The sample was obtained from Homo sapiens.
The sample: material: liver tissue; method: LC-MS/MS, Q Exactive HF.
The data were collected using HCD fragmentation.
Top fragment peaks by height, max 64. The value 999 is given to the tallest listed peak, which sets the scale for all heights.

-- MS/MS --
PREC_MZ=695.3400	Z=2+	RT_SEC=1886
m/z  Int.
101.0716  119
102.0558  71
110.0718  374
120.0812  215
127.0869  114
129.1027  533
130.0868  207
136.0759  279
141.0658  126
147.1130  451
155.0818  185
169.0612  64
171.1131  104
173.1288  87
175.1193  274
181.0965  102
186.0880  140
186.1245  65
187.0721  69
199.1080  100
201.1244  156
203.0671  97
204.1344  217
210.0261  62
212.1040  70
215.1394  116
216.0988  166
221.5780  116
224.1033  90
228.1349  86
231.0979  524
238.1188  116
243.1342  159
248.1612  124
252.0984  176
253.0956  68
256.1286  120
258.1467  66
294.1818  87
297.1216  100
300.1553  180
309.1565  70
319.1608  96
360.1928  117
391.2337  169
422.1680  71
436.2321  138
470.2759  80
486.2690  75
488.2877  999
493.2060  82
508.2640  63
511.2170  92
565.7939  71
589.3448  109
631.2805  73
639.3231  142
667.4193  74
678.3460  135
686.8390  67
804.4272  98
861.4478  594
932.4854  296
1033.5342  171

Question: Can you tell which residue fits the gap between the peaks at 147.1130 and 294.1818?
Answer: The two peaks differ by 147.0688; this matches phenylalanine (F), residue mass 147.0684.

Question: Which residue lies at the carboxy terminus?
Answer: Lysine [K].

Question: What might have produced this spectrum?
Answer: SDGPTAGSQTPPFK - 99%

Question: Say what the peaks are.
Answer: imm. Q (101.0716), imm. F (120.0812), y1-H2O (129.1027), y1-NH3 (130.0868), y1 (147.1130), b2 (203.0671), int(AGS) (216.0988), int(GPT-H2O) (238.1188), int(GPT) (256.1286), y2 (294.1818), y3 (391.2337), y4-H2O (470.2759), y4 (488.2877), y10-H2O^2+ (508.2640), b6-H2O (511.2170), y11^2+ (565.7939), y7 (804.4272), y8 (861.4478), y9 (932.4854), y10 (1033.5342)

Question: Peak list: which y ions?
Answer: y1, y2, y3, y4, y7, y8, y9, y10 and y11.

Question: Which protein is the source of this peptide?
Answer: Phosphatase and actin regulator 2 (PHACTR2, O75167), residues 16 to 29.

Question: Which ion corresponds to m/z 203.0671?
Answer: The ion at m/z 203.0671 is b2, corresponding to the first 2 residues (SD), charge 1+.

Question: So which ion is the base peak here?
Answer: The m/z 488.2877 peak is y4, meaning the last 4 residues (PPFK), charge 1+.